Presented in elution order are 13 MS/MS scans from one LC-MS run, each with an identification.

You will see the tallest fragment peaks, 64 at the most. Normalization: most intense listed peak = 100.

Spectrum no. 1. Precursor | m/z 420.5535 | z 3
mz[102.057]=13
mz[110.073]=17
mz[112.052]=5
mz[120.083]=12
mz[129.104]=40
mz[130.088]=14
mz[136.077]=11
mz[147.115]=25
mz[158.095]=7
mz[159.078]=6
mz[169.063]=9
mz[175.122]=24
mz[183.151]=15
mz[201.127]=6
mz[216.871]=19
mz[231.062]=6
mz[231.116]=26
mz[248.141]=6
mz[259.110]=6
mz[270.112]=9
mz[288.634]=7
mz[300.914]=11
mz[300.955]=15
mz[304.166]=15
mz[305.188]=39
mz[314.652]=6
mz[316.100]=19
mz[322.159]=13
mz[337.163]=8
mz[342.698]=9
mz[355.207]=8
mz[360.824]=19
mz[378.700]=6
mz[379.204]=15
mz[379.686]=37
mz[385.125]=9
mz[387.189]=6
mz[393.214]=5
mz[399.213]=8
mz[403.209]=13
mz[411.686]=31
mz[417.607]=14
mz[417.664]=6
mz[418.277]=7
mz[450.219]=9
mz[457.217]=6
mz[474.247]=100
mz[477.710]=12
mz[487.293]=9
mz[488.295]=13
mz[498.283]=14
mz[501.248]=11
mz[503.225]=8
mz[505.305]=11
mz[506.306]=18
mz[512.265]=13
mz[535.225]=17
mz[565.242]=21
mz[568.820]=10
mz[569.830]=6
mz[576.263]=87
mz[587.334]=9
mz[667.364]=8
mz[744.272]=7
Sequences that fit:
1. RM[+15.9949]SANPIANGGR: 90%
Precursor mass error: +14.8 ppm
Marked peaks: 175.122: y1; 403.209: y4; 474.247: y5; 587.334: y6; 342.698: y7²⁺; 576.263: b5; 288.634: b5²⁺; 337.163: b6²⁺; 158.095: y1-NH3; 457.217: y5-NH3; 667.364: y7-NH3; 512.265: b5-CH4SO

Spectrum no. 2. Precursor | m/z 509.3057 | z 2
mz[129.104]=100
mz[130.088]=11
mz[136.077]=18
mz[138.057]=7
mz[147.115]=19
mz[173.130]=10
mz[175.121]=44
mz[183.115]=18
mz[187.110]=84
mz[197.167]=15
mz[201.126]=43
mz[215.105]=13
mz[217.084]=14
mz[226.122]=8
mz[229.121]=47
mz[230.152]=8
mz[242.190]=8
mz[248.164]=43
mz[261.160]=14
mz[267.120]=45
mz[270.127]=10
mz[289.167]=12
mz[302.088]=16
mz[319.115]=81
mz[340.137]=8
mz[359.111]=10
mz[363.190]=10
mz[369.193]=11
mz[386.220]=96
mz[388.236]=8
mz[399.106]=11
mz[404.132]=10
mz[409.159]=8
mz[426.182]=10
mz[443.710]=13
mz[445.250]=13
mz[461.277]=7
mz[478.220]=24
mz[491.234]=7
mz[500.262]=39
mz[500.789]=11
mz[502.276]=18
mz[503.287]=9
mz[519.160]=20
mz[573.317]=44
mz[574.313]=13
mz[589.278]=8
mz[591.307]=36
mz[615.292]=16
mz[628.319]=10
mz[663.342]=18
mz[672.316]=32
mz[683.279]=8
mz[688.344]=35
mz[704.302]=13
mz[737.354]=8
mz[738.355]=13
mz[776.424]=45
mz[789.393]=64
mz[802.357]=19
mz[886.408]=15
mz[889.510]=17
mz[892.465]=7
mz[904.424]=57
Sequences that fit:
1. KIISDTVNK: 90%
Precursor mass error: +10.1 ppm
Marked peaks: 147.115: y1; 261.160: y2; 461.277: y4; 663.342: y6; 776.424: y7; 889.510: y8; 242.190: b2; 129.104: y1-H2O; 130.088: y1-NH3; 500.789: parent-NH3²⁺
Probably mixed in: IDTDANNVR/2 at m/z 509.25, with 175.121: y1; 229.121: b2; 388.236: y3; 502.276: y4; 573.317: y5; 688.344: y6; 789.393: y7; 904.424: y8

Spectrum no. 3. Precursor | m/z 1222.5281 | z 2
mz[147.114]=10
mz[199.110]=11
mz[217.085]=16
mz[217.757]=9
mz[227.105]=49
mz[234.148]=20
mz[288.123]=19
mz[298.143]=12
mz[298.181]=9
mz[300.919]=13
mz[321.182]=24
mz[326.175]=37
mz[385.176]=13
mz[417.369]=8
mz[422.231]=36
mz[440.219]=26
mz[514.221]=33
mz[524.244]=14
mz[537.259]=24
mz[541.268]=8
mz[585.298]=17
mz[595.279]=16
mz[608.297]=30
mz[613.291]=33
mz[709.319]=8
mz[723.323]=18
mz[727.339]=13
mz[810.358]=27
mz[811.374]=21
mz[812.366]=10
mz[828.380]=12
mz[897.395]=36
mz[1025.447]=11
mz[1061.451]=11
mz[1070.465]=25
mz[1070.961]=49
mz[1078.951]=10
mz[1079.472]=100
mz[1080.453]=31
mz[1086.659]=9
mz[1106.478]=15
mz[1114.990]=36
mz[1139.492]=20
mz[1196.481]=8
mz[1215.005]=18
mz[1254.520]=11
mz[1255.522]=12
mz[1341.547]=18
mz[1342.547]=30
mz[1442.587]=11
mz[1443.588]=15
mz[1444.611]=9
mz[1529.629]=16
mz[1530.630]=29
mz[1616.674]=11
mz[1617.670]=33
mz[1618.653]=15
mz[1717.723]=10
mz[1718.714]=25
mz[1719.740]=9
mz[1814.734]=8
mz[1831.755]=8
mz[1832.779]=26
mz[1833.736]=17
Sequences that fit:
1. TDAPEVNTSSTSDNQSSDADTSSK: 99%
Precursor mass error: +12.7 ppm
Marked peaks: 147.114: y1; 234.148: y2; 321.182: y3; 422.231: y4; 537.259: y5; 608.297: y6; 723.323: y7; 810.358: y8; 897.395: y9; 1025.447: y10; 1139.492: y11; 1254.520: y12; 1341.547: y13; 1442.587: y14; 1529.629: y15; 1616.674: y16; 1717.723: y17; 1831.755: y18; 1078.951: y21²⁺; 217.085: b2; 288.123: b3; 385.176: b4; 514.221: b5; 613.291: b6; 727.339: b7; 828.380: b8; 1814.734: y18-NH3; 1070.465: y21-NH3²⁺; 595.279: b6-H2O; 709.319: b7-H2O; 1530.630: b15-NH3; 1617.670: b16-NH3; 585.298: a6; 199.110: int PE-CO; 227.105: int PE; 298.143: int APE; 326.175: int PEV; 440.219: int PEVN; 541.268: int PEVNT; 1070.961: y21-NH3²⁺ iso1; 1255.522: y12 iso1; 1342.547: y13 iso1; 1443.588: y14 iso1

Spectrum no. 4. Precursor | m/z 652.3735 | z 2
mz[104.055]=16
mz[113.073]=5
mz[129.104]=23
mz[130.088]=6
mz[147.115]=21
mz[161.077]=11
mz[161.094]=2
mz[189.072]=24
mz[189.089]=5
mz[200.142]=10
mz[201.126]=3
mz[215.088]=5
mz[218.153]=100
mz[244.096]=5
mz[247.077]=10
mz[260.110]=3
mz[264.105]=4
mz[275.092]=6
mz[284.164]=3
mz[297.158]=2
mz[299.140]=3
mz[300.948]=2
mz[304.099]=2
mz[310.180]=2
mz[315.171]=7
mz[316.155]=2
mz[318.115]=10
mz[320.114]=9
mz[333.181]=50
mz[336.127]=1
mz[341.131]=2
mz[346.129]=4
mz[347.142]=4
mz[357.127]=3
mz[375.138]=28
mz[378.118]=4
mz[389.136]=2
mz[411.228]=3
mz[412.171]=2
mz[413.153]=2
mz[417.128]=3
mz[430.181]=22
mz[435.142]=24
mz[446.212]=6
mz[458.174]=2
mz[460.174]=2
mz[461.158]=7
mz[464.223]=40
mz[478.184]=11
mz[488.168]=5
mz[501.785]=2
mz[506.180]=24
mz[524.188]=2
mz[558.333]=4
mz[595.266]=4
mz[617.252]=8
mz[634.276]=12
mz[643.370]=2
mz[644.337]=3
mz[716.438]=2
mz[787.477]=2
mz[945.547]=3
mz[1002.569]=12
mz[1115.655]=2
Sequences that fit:
1. TSIGGTAVENVKK: 90%
Precursor mass error: +13.9 ppm
Marked peaks: 147.115: y1; 716.438: y6; 787.477: y7; 945.547: y9; 1002.569: y10; 501.785: y10²⁺; 1115.655: y11; 558.333: y11²⁺; 189.089: b2; 129.104: y1-H2O; 130.088: y1-NH3; 284.164: b3-H2O; 161.094: a2; 643.370: parent-H2O²⁺

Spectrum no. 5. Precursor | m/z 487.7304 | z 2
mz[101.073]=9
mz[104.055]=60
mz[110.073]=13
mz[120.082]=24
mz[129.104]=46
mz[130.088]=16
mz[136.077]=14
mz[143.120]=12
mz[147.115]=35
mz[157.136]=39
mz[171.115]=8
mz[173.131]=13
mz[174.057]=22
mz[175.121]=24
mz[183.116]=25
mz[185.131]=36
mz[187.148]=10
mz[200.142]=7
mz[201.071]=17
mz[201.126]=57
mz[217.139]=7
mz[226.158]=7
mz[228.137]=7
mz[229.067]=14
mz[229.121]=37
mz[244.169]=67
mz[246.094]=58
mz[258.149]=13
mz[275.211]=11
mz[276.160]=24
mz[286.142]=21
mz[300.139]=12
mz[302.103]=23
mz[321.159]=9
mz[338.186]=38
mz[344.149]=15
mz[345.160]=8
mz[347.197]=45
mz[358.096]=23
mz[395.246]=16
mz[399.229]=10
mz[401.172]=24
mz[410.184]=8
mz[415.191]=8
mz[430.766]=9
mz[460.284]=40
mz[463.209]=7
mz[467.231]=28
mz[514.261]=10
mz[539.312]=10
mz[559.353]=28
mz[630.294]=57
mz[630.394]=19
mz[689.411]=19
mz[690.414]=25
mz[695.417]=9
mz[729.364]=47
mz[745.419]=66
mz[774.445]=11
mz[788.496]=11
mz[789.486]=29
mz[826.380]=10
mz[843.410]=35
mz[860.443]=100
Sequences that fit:
1. MNVYEYR: 99%
Precursor mass error: +13.8 ppm
Marked peaks: 175.121: y1; 338.186: y2; 467.231: y3; 630.294: y4; 729.364: y5; 843.410: y6; 246.094: b2; 345.160: b3; 321.159: y2-NH3; 826.380: y6-NH3; 229.067: b2-NH3; 104.055: Imm-M; 136.077: Imm-Y

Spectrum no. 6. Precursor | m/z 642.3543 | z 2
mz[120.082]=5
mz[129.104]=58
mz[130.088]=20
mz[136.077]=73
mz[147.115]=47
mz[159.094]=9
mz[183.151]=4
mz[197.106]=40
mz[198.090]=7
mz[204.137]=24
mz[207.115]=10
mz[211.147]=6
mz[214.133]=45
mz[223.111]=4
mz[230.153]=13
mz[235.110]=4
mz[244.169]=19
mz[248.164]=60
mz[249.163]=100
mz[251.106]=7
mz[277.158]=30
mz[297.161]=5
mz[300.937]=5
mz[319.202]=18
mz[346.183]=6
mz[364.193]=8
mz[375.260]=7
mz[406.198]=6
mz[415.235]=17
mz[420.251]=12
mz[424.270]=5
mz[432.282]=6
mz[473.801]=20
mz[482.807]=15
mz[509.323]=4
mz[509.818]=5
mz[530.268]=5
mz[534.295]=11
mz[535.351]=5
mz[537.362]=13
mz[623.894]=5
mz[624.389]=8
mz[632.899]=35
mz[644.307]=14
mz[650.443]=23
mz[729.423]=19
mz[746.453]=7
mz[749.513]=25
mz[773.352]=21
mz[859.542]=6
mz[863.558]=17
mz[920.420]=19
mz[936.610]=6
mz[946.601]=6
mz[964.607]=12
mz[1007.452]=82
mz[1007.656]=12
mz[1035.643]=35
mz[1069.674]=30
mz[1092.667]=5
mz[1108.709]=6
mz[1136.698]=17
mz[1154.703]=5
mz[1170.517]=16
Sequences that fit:
1. [-17.0265]-QVSEKPIISDGK: 90%
Precursor mass error: +13.4 ppm
Marked peaks: 147.115: y1; 204.137: y2; 406.198: y4; 729.423: y7; 129.104: y1-H2O; 130.088: y1-NH3; 420.251: y8-H2O²⁺

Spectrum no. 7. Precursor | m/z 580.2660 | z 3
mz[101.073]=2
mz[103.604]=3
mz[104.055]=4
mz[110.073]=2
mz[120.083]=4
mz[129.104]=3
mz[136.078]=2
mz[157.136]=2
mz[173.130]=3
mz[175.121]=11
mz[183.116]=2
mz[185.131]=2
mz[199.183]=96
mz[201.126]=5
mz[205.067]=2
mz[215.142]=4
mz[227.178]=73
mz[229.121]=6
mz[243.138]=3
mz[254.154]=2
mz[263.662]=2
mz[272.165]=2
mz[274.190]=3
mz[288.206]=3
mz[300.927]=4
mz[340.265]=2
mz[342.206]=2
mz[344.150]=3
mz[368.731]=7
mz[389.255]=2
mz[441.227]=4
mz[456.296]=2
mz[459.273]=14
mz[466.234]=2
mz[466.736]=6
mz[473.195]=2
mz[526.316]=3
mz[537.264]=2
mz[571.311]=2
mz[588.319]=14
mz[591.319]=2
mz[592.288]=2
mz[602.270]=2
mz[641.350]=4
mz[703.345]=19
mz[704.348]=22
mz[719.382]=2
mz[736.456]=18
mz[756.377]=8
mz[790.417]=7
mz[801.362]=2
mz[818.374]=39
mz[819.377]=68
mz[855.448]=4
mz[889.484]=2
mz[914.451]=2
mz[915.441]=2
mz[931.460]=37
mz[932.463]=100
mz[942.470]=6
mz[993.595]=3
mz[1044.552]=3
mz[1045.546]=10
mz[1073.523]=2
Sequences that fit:
1. M[+15.9949]GADFQMSVDSIHER: 90%
Precursor mass error: +17.9 ppm
Marked peaks: 175.121: y1; 441.227: y3; 641.350: y5; 756.377: y6; 855.448: y7; 942.470: y8; 1073.523: y9; 537.264: y9²⁺; 205.067: b2; 592.288: y10-H2O²⁺; 602.270: b6-CH4SO; 101.073: Imm-Q; 104.055: Imm-M; 110.073: Imm-H; 120.083: Imm-F
Probably mixed in: LLIDDEGQVR/2 at m/z 579.32, with 227.178: b2; 274.190: y2; 340.265: b3; 459.273: y4; 588.319: y5; 703.345: y6; 818.374: y7; 931.460: y8; 1044.552: y9

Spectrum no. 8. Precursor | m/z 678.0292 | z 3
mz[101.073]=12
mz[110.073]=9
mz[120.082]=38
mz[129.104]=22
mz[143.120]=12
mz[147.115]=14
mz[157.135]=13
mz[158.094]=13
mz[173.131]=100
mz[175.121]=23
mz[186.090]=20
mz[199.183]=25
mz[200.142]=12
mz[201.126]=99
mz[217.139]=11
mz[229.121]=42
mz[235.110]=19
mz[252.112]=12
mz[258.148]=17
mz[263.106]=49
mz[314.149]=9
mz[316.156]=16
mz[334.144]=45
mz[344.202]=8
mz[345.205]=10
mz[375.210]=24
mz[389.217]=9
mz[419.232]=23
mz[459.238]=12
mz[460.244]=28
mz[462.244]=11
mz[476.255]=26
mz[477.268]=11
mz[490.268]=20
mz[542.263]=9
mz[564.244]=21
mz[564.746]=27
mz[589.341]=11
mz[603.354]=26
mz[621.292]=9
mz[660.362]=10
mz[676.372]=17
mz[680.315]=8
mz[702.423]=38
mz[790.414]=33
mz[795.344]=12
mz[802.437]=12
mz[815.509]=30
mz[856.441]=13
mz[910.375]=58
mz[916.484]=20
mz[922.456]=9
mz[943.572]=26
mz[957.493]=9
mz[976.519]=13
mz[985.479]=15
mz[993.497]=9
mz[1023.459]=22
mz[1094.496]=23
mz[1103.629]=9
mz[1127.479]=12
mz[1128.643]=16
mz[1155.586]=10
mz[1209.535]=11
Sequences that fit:
1. TVDLVDKADVSVNSLSGGQK: 99%
Precursor mass error: +8.5 ppm
Marked peaks: 147.115: y1; 389.217: y4; 476.255: y5; 589.341: y6; 676.372: y7; 790.414: y8; 976.519: y10; 802.437: y16²⁺; 916.484: y18²⁺; 201.126: b2; 316.156: b3; 957.493: b9; 129.104: y1-H2O; 258.148: y2-NH3; 173.131: a2; 101.073: Imm-Q
Probably mixed in: DIGQQIVLAGSAGK/2 at m/z 678.89, with 229.121: b2; 419.232: y5; 490.268: y6; 542.263: b5; 603.354: y7; 702.423: y8; 815.509: y9; 943.572: y10; 1128.643: y12

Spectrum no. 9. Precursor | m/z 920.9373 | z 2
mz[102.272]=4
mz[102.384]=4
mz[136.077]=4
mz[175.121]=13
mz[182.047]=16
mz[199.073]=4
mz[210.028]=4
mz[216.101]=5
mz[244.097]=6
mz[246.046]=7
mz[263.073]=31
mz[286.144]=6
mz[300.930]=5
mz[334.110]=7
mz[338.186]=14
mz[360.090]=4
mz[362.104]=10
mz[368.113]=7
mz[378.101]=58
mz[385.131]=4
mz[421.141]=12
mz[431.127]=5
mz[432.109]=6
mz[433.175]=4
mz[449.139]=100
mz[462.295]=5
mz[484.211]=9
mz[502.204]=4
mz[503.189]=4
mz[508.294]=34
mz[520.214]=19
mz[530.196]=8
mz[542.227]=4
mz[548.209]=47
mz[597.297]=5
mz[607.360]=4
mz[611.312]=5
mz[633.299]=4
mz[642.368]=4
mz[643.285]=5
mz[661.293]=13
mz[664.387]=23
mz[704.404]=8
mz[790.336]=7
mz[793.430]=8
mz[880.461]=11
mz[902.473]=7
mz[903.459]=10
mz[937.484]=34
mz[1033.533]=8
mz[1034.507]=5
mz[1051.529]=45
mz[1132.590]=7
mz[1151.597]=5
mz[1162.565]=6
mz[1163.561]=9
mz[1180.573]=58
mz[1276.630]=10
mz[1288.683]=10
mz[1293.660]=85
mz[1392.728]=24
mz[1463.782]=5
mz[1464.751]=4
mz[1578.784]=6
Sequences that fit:
1. DM[+15.9949]DAVLENGSEGVGLYR: 99%
Precursor mass error: +15.8 ppm
Marked peaks: 175.121: y1; 338.186: y2; 508.294: y4; 607.360: y5; 664.387: y6; 793.430: y7; 880.461: y8; 937.484: y9; 1051.529: y10; 1180.573: y11; 1293.660: y12; 1392.728: y13; 1578.784: y15; 263.073: b2; 378.101: b3; 449.139: b4; 548.209: b5; 661.293: b6; 790.336: b7; 1034.507: y10-NH3; 1162.565: y11-H2O; 1276.630: y12-NH3; 199.073: b2-CH4SO; 360.090: b3-H2O; 431.127: b4-H2O; 484.211: b5-CH4SO; 530.196: b5-H2O; 597.297: b6-CH4SO; 643.285: b6-H2O; 421.141: a4; 520.214: a5; 633.299: a6; 216.101: int EN-CO; 244.097: int EN; 286.144: int DAV; 334.110: int M[+15.9949]DA; 136.077: Imm-Y

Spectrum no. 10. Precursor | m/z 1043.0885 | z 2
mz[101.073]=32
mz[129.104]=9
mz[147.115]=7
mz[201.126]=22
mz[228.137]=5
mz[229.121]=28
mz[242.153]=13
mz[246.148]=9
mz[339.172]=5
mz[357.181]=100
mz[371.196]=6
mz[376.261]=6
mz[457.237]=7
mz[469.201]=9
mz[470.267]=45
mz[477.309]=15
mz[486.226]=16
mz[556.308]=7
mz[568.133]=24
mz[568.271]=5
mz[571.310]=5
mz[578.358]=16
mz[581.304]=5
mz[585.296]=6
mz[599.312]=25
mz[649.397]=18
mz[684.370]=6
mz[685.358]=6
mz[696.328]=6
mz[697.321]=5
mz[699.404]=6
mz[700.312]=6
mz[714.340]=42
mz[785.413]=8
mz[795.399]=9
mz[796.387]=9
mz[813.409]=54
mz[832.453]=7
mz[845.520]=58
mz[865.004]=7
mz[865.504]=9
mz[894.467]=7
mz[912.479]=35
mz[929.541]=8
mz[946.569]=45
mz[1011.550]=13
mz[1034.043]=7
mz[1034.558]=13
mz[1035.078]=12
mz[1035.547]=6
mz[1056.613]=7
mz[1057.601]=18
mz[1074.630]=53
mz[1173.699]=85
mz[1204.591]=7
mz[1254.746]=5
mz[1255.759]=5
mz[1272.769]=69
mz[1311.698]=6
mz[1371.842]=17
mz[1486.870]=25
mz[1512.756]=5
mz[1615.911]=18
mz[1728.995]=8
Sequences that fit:
1. DLQLEDVVVQTPVATTTKK: 99%
Precursor mass error: +12.4 ppm
Marked peaks: 147.115: y1; 376.261: y3; 477.309: y4; 578.358: y5; 649.397: y6; 845.520: y8; 946.569: y9; 1074.630: y10; 1173.699: y11; 1272.769: y12; 1371.842: y13; 1486.870: y14; 1615.911: y15; 1728.995: y16; 865.004: y16²⁺; 229.121: b2; 357.181: b3; 470.267: b4; 599.312: b5; 714.340: b6; 813.409: b7; 912.479: b8; 1011.550: b9; 129.104: y1-H2O; 929.541: y9-NH3; 1056.613: y10-H2O; 1057.601: y10-NH3; 339.172: b3-H2O; 581.304: b5-H2O; 696.328: b6-H2O; 795.399: b7-H2O; 796.387: b7-NH3; 894.467: b8-H2O; 201.126: a2; 785.413: a7; 228.137: int VQ; 242.153: int LQ; 371.196: int QLE; 457.237: int LEDV; 486.226: int QLED; 101.073: Imm-Q; 865.504: y16²⁺ iso1

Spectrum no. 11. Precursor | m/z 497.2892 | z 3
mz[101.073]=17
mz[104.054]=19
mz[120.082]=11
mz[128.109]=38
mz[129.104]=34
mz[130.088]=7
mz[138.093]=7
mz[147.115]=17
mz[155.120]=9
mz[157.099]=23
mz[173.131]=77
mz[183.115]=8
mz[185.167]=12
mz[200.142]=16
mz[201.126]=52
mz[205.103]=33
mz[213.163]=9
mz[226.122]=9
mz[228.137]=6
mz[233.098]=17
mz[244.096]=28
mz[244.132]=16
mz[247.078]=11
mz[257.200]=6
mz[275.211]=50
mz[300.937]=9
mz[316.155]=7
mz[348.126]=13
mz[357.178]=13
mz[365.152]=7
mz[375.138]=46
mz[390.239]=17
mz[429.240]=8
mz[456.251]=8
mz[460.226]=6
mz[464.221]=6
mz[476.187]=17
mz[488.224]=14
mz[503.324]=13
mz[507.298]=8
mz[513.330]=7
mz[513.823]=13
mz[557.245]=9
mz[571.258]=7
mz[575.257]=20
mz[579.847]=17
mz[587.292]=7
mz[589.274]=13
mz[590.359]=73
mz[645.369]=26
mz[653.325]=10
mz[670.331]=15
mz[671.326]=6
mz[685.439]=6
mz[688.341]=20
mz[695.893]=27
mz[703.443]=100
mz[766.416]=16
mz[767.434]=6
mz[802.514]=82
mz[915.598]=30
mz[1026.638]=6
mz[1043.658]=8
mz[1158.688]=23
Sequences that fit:
1. VTMDQIVISLDKK: 99%
Precursor mass error: +15.8 ppm
Marked peaks: 147.115: y1; 275.211: y2; 390.239: y3; 503.324: y4; 590.359: y5; 703.443: y6; 802.514: y7; 915.598: y8; 1043.658: y9; 1158.688: y10; 579.847: y10²⁺; 645.369: y11²⁺; 695.893: y12²⁺; 201.126: b2; 575.257: b5; 688.341: b6; 129.104: y1-H2O; 130.088: y1-NH3; 257.200: y2-H2O; 685.439: y6-H2O; 1026.638: y9-NH3; 513.330: y9-H2O²⁺; 513.823: y9-NH3²⁺; 183.115: b2-H2O; 557.245: b5-H2O; 670.331: b6-H2O; 173.131: a2; 185.167: int IV-CO; 205.103: int TM-CO; 213.163: int IV; 233.098: int TM; 244.096: int DQ; 244.132: int DK; 247.078: int MD; 316.155: int SLD; 348.126: int TMD; 375.138: int MDQ; 429.240: int ISLD; 456.251: int DQIV; 476.187: int TMDQ; 488.224: int MDQI; 101.073: Imm-Q; 104.054: Imm-M

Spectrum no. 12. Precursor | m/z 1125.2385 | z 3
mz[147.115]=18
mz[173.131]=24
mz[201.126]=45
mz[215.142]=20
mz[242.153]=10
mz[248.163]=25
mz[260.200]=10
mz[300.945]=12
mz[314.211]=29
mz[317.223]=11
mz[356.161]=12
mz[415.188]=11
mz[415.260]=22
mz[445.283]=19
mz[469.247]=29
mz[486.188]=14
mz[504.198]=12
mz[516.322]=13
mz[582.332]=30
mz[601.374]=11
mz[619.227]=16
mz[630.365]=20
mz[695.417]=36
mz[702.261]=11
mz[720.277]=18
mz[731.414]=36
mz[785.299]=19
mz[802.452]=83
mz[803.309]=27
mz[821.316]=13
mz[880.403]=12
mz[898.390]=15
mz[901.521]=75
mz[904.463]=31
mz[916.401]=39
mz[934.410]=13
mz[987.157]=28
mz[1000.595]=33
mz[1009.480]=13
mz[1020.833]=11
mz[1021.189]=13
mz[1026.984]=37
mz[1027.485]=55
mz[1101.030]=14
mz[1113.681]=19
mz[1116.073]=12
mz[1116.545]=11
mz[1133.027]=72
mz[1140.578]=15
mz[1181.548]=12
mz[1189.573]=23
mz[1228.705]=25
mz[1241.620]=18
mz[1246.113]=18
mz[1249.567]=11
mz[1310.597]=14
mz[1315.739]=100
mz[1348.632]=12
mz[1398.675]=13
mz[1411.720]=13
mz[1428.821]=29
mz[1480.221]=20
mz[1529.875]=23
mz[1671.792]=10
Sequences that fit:
1. TVLTPGSNIIIPDPTFGEYAM[+15.9949]HAQIEQADTK: 90%
Precursor mass error: +11.5 ppm
Marked peaks: 147.115: y1; 248.163: y2; 1140.578: y10; 1026.984: y18²⁺; 1133.027: y20²⁺; 1189.573: y21²⁺; 1246.113: y22²⁺; 1480.221: y27²⁺; 1020.833: y28³⁺; 201.126: b2; 314.211: b3; 415.260: b4; 1101.030: y20-CH4SO²⁺; 173.131: a2; 356.161: int PGSN; 469.247: int PGSNI; 582.332: int PGSNII; 1027.485: y18²⁺ iso1
Probably mixed in: SGETEDTTISDLVVATNAGQIK/2 at m/z 1125.08, with 260.200: y2; 445.283: y4; 504.198: b5; 516.322: y5; 619.227: b6; 630.365: y6; 720.277: b7; 731.414: y7; 802.452: y8; 901.521: y9; 934.410: b9; 1000.595: y10; 1113.681: y11; 1228.705: y12; 1249.567: b12; 1315.739: y13; 1348.632: b13; 1428.821: y14; 1529.875: y15

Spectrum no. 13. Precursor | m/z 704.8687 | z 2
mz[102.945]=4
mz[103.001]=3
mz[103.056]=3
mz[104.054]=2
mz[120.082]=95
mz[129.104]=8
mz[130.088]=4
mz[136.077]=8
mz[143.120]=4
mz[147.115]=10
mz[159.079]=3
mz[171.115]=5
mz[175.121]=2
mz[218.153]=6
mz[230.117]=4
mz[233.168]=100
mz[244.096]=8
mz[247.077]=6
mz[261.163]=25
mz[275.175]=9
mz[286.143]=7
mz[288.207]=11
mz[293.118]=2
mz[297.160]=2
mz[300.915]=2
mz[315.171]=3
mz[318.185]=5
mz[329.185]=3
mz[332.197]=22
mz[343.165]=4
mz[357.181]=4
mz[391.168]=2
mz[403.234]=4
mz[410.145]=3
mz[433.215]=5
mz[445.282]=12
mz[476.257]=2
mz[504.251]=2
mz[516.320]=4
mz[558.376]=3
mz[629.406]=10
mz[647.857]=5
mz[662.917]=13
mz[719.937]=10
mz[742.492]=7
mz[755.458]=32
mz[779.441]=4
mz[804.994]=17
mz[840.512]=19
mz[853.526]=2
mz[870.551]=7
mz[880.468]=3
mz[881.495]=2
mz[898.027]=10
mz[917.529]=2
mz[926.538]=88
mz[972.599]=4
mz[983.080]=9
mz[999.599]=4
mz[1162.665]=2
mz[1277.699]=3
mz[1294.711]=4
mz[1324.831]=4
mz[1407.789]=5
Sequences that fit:
1. MDYEQLLIDLR: 90%
Precursor mass error: +11.4 ppm
Marked peaks: 175.121: y1; 288.207: y2; 403.234: y3; 516.320: y4; 629.406: y5; 742.492: y6; 870.551: y7; 999.599: y8; 1162.665: y9; 1277.699: y10; 247.077: b2; 410.145: b3; 853.526: y7-NH3; 104.054: Imm-M; 136.077: Imm-Y
Probably mixed in: FLGDAVANPVRPFVAIIGGAK/3 at m/z 704.75, with 147.115: y1; 218.153: y2; 261.163: b2; 275.175: y3; 318.185: b3; 332.197: y4; 433.215: b4; 445.282: y5; 504.251: b5; 972.599: y10; 1324.831: y13

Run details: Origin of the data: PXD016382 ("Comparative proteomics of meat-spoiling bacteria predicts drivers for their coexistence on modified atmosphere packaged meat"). Conditions of this sample: material: bacterial cells; medium: meat simulation medium; time: exponential growth phase. Protease for the digest: trypsin. Acquired on Q Exactive HF-X with HCD.